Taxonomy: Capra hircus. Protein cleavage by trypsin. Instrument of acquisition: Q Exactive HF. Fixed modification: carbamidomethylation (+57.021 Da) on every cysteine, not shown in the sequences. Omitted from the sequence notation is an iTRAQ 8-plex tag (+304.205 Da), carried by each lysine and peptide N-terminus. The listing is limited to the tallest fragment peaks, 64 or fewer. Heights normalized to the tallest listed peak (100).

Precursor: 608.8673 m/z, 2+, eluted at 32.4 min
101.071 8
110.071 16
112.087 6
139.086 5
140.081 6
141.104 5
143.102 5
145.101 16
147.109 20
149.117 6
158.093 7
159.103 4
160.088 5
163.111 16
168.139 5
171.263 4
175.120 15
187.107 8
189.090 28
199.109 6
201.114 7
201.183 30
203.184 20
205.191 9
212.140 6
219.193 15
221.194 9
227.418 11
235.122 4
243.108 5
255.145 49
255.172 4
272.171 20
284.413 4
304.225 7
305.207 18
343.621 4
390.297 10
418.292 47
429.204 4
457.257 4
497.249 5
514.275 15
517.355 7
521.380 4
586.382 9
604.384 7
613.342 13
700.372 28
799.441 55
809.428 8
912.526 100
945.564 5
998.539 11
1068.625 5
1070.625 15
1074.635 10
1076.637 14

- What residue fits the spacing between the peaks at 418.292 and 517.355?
  The match is valine (V): gap 99.063, residue mass 99.068.

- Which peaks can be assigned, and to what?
  175.120: y1; 272.171: y2; 457.257: y4; 514.275: y5; 613.342: y6; 700.372: y7; 799.441: y8; 418.292: b1; 517.355: b2; 945.564: b7; 158.093: y1-NH3; 255.145: y2-NH3; 497.249: y5-NH3; 586.382: b3-H2O; 390.297: a1; 243.108: internal GGQ; 101.071: Imm-Q; 112.087: Imm-R-NH3

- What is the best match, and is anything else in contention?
  1) LVSVGGQPR 99%

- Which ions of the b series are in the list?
  b1, b2 and b7.

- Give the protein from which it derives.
  Nicotinate phosphoribosyltransferase (NAPRT, A0A8C2NN19), residues 397 to 405.